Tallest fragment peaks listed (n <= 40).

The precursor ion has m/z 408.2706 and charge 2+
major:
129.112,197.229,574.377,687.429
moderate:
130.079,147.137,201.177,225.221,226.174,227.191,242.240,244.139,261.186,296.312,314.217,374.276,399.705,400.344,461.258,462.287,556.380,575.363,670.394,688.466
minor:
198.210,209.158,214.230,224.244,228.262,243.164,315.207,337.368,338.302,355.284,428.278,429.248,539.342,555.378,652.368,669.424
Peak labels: y6 687.429; b5 555.378; b6 +N 669.424
Potential peptides:
* KILSLNK [very likely, 90%]
Modifications: none; Molecular formula: C37H70N10O10; Precursor error: -1.2 ppm; Explained intensity: 9%

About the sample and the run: The sample: run type: standard. Fragmentation = HCD. Origin: chemical peptide synthesis.